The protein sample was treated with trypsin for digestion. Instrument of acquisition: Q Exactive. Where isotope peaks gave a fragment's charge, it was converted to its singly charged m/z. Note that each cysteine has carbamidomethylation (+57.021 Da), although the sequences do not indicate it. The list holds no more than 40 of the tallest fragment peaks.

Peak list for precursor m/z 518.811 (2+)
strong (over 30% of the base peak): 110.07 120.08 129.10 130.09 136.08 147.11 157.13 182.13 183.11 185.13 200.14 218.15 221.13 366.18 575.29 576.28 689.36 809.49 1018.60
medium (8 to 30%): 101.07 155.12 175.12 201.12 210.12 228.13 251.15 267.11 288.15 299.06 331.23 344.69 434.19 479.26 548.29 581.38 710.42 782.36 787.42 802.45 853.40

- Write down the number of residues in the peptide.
  9 residues long.

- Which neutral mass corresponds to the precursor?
  1035.607 Da, which is the difference m/z − 1.00728 multiplied by 2.

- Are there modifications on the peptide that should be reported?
  None.

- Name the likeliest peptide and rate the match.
  QVVEHILAK
Conf.: very high

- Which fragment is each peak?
  147.11: y1+
129.10: y1-H2O+
157.13: int(LA-CO)
200.14: a2+
110.07: immonium H
130.09: y1-NH3+
218.15: y2+
576.28: b5-NH3+
185.13: int(LA)
809.49: y7+
366.18: int(VEH)
575.29: b5-H2O+
689.36: b6-NH3+
331.23: y3+
210.12: b2-H2O+
581.38: y5+
479.26: int(VEHI)
710.42: y6+
344.69: b6-H2O++
101.07: a1+
228.13: b2+
802.45: b7-NH3+
288.15: b5-H2O++
267.11: int(EH)
251.15: int(HI)
201.12: y2-NH3+

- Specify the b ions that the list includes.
  b2.

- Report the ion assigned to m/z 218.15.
  What appears at m/z 218.15 is y2+, namely the last 2 residues (AK), charge 1+.

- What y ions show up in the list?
  y1, y2, y3, y5, y6 and y7.

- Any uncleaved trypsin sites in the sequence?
  No missed cleavages.